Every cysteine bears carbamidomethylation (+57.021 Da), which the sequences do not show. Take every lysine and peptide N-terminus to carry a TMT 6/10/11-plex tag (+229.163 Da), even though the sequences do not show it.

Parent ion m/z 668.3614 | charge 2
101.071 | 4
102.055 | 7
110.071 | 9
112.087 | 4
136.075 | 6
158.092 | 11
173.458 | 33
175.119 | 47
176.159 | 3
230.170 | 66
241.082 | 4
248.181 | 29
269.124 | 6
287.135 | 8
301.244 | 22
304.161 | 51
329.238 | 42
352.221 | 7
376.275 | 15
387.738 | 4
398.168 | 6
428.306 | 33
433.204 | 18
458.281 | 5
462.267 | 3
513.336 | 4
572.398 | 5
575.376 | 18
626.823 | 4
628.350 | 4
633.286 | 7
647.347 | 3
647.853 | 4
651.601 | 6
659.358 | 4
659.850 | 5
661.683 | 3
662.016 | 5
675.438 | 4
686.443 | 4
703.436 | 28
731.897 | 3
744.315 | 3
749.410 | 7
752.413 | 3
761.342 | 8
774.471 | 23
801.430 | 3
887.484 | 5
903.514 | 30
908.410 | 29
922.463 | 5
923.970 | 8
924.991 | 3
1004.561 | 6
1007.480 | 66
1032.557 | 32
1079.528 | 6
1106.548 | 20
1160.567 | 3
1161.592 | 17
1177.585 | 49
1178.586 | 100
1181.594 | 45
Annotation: 175.119 y(1) +R, 304.161 y(2) +E, 433.204 y(3) +E, 633.286 y(5) +AE, 761.342 y(6) +Q, 908.410 y(7) +F, 1007.480 y(8) +V, 329.238 b(1) +V, 428.306 b(2) +V, 575.376 b(3) +F, 703.436 b(4) +Q, 774.471 b(5) +A, 903.514 b(6) +E, 1032.557 b(7) +E, 1161.592 b(8) +E, 158.092 y(1)-NH3, 287.135 y(2)-NH3, 744.315 y(6)-NH3, 301.244 a(1), 675.438 a(4), 1004.561 a(7), 659.358 p-H2O^2, 659.850 p-NH3^2, 101.071 imm(Q), 102.055 imm(E), 112.087 imm(R-NH3), 230.170 cleaved tag
Best match: VVFQAEEER
Confidence: firm
Modified residues: only the fixed ones
Chemical formula: C56[13C]4H95N14[15N]O19
Mass error: +3.7 ppm
Bond coverage: 8 of 8
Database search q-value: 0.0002
From protein: Unconventional myosin-Va (MYO5A, Q9Y4I1)
Species: Homo sapiens
Neutral mass: 1334.708 Da
Order taken from the database: none

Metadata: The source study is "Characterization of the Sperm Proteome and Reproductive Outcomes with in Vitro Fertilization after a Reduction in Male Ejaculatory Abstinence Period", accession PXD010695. The biological source of the sample is Homo sapiens. Sample details: material: sperm from semen; clinical group: normal. Enzymatic digestion was performed using trypsin. MS instrument: Orbitrap Fusion | fragmentation: HCD.